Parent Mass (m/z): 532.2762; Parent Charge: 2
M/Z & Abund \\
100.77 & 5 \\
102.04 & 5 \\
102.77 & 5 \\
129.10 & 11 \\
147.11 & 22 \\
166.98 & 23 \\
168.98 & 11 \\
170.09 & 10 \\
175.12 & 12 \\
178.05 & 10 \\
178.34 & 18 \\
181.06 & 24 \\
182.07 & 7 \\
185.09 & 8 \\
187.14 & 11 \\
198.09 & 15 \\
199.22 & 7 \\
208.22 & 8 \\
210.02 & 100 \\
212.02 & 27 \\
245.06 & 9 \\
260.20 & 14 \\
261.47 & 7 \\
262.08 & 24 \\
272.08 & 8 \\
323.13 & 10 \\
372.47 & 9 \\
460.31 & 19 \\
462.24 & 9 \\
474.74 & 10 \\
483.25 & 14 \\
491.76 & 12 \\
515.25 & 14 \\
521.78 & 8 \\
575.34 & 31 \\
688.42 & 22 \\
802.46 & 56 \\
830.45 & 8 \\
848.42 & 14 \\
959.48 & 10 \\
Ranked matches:
- NM[Oxidation]NLDSLLK (prob. 99%)
Monoisotopic mass: 1062.5379 Da | Precursor mass error: -0.1 ppm | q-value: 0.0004 | Observed mass: 1062.538 Da | Residues whose order the peaks leave open: N1-M2, S6-L7
Identified fragments: 147.11 y_1; 260.20 y_2; 460.31 y_4; 575.34 y_5; 688.42 y_6; 802.46 y_7; 262.08 b_2; 129.10 y_1-H2O; 198.09 b_2-CH4SO; 245.06 b_2-NH3

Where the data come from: The biological material was derived from Homo sapiens. Sample details: material: sperm; extract: acid-extracted protamines, gel bands of protamine 1 and 2. Digestion protease: trypsin. Source instrument: Orbitrap Fusion Lumos.